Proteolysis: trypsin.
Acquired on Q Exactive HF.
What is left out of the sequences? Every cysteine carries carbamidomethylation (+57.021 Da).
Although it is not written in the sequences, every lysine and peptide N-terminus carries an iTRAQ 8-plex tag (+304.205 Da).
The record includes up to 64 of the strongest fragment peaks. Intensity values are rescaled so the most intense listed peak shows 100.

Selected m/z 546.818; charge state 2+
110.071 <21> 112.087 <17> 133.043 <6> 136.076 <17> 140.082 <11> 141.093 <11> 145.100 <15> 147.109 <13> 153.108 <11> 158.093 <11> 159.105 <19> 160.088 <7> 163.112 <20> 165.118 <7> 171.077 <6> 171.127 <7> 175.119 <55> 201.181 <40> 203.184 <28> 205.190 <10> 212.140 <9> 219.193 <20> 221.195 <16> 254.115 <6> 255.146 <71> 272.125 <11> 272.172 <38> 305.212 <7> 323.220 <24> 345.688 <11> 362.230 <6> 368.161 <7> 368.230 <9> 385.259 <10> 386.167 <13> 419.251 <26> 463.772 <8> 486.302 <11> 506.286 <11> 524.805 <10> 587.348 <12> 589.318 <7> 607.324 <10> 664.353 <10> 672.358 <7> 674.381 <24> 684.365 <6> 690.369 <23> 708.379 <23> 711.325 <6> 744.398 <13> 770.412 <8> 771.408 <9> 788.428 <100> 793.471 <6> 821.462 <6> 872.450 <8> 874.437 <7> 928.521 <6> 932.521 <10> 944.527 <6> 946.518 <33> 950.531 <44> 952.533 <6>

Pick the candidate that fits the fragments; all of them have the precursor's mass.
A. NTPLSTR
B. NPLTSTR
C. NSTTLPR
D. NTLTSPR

C: NSTTLPR. Matched b and y ions by option: 3 for A, 3 for B, 11 for C and 5 for D.

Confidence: 0.99
Peak annotations: 112.087: imm. R-NH3; 158.093: y1-NH3; 175.119: y1; 255.146: y2-NH3; 272.172: y2; 305.212: intact tag; 368.230: y3-NH3; 385.259: y3; 419.251: b1; 486.302: y4; 506.286: b2; 587.348: y5; 589.318: b3-H2O; 607.324: b3; 674.381: y6; 690.369: b4-H2O; 708.379: b4; 793.471: a5; 821.462: b5